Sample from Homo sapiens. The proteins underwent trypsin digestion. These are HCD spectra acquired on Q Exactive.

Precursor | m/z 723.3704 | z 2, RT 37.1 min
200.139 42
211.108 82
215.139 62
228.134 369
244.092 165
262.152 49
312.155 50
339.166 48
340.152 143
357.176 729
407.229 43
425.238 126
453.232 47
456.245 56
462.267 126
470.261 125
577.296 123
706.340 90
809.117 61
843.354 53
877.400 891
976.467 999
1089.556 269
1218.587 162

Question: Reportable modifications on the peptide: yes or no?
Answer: Modifications to report: none.

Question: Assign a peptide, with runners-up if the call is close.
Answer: LNEIVGNEDTVSR
Estimated confidence: confident

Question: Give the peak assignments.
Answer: 200.139 a2, 211.108 b2-NH3, 228.134 b2, 244.092 internal NE, 262.152 y2, 339.166 b3-H2O, 340.152 b3-NH3, 357.176 b3, 453.232 b4-NH3, 456.245 internal NEIV, 462.267 y4, 470.261 b4, 577.296 y5, 706.340 y6, 877.400 y8, 976.467 y9, 1089.556 y10, 1218.587 y11

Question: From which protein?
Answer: Replication factor C subunit 2 (RFC2, P35250), residues 47 to 59.

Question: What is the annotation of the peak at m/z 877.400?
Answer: m/z 877.400 represents y8, namely the last 8 residues (GNEDTVSR), charge 1+.

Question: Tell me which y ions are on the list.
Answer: y2, y4, y5, y6, y8, y9, y10 and y11.

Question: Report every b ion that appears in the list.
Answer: b2, b3 and b4.